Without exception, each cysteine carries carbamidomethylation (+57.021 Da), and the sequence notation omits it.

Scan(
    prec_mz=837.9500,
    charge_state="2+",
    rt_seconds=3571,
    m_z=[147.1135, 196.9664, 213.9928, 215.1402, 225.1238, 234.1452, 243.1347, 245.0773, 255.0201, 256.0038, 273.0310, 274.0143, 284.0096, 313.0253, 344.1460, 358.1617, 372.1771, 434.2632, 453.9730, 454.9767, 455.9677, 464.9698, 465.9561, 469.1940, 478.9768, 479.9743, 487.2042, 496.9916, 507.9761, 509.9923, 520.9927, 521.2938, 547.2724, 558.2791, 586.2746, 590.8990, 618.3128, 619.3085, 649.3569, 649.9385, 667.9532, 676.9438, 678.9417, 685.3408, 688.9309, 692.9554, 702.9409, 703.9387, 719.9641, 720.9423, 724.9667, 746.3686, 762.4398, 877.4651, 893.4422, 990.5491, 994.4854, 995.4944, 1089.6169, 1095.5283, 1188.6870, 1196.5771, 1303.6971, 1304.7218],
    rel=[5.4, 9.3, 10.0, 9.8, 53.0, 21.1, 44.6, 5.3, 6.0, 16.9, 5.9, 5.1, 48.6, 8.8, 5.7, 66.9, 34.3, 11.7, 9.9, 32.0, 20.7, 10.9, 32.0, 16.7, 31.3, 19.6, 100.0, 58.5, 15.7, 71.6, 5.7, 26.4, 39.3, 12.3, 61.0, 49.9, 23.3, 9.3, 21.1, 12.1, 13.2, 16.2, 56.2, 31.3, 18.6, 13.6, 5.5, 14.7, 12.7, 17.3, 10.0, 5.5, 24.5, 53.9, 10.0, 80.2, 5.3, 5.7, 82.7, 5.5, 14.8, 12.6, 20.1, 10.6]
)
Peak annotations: b4 487.2042, y10 1089.6169, y9 990.5491, int(LED) 358.1617, b5 586.2746, y8 877.4651, b2-H2O 225.1238, b2 243.1347, b3 372.1771, b6 685.3408, y5 521.2938, y7 762.4398, y2 234.1452, y6 649.3569, b4-H2O 469.1940, y11 1188.6870, a5 558.2791, y4 434.2632, a2 215.1402, int(EDV) 344.1460, y1 147.1135, int(ED) 245.0773
Best hit: (ac)-SLEDVVIDIQSSLSK - 99%
Theoretical neutral mass: 1673.8723 Da; Source protein: MANSC domain-containing protein 1 (MANSC1, Q9H8J5); Position in protein: 33-47; Species: Homo sapiens; Measured neutral mass: 1673.885 Da; Order not shown by the fragments: S1-L2, S12-L13

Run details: The origin of the sample is Homo sapiens. The enzyme used for digestion was trypsin. Fragmented using HCD.